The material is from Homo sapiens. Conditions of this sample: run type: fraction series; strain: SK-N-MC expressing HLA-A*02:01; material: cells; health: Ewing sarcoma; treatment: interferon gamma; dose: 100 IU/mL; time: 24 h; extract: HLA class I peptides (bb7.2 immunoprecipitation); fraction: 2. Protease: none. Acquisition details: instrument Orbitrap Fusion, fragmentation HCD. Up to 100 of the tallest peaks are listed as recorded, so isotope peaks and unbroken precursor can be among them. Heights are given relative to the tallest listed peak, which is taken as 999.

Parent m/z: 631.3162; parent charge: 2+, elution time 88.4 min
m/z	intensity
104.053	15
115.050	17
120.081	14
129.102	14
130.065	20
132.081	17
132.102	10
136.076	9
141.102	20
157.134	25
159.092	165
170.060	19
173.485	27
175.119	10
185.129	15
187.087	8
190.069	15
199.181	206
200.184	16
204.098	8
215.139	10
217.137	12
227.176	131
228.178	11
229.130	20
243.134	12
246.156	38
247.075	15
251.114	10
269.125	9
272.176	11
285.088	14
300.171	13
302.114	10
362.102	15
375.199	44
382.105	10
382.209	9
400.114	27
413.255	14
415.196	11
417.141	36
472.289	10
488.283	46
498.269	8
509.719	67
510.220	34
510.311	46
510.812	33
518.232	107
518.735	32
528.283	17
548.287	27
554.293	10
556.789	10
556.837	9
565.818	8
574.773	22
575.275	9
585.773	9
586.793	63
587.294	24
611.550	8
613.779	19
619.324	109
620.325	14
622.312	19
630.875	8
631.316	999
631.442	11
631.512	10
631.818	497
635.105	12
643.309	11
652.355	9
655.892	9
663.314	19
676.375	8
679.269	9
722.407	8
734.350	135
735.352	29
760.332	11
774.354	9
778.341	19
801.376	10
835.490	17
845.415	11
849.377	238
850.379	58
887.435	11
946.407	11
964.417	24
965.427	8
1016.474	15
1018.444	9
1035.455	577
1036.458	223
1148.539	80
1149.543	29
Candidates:
1) ILWDDMLERA (confidence 0.99)
Modifications: none; Molecular formula: C56H88N14O17S; Theoretical neutral mass: 1260.6173 Da; Protein: Sacsin (SACS, Q9NZJ4); Position in protein: 2158-2167; Stretches of unproven order: none
Fragment matches:
m/z 104.053: imm. M
m/z 159.092: imm. W
m/z 199.181: a(2)
m/z 200.184: a(2) M+1
m/z 215.139: internal LE-CO
m/z 227.176: b(2)
m/z 228.178: b(2) M+1
m/z 229.130: y(2)-NH3
m/z 243.134: internal LE
m/z 246.156: y(2)
m/z 247.075: internal DM
m/z 272.176: internal LW-CO
m/z 300.171: internal LW
m/z 302.114: internal WD
m/z 362.102: internal DDM
m/z 375.199: y(3)
m/z 413.255: b(3)
m/z 415.196: internal LWD
m/z 417.141: internal WDD
m/z 488.283: y(4)
m/z 509.719: y(8)-NH3 2+
m/z 510.220: y(8)-NH3 2+ M+1
m/z 518.232: y(8) 2+
m/z 518.735: y(8) 2+ M+1
m/z 528.283: b(4)
m/z 574.773: y(9) 2+
m/z 575.275: y(9) 2+ M+1
m/z 586.793: b(9) 2+
m/z 587.294: b(9) 2+ M+1
m/z 619.324: y(5)
m/z 620.325: y(5) M+1
m/z 622.312: precursor-H2O 2+
m/z 631.316: precursor 2+
m/z 631.818: precursor 2+ M+1
m/z 643.309: b(5)
m/z 734.350: y(6)
m/z 735.352: y(6) M+1
m/z 774.354: b(6)
m/z 849.377: y(7)
m/z 850.379: y(7) M+1
m/z 887.435: b(7)
m/z 1016.474: b(8)
m/z 1035.455: y(8)
m/z 1036.458: y(8) M+1
m/z 1148.539: y(9)
m/z 1149.543: y(9) M+1